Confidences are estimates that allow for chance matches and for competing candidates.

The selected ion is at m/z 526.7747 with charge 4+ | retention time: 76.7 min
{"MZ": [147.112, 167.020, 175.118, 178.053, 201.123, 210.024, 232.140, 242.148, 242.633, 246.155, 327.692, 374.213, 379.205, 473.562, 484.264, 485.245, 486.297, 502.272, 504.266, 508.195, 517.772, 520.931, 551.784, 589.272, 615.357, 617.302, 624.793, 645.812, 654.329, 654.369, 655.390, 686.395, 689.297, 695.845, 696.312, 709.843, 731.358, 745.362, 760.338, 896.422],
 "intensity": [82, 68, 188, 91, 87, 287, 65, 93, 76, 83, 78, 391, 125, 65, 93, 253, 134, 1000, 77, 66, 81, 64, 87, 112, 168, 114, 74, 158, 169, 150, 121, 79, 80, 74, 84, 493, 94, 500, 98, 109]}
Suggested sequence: LQHLKESHEMGQALQQAR [near certain]
Mods: none | Chemical formula: C88H146N30O28S | Calculated mass: 2103.0644 Da | Intensity explained: 62% | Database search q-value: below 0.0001 | Taxon: Homo sapiens | Observed mass: 2103.070 Da | Order not fixed by the main ion series: L1-Q2, L4-E9
Marked peaks: y(1) = 175.118; b(2) = 242.148; y(2) = 246.155; y(3) = 374.213; b(3) = 379.205; b(12)+++ = 473.562; y(4)-H2O = 484.264; y(4)-NH3 = 485.245; y(4) = 502.272; b(9)++ = 551.784; y(5) = 615.357; b(10)++ = 617.302; b(11)++ = 645.812; y(6) = 686.395; b(12)++ = 709.843; b(13)++ = 745.362

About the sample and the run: Species listed for the study: Homo sapiens and Mus musculus. The protein sample was treated with trypsin for digestion. The mass spectrometer was Q Exactive.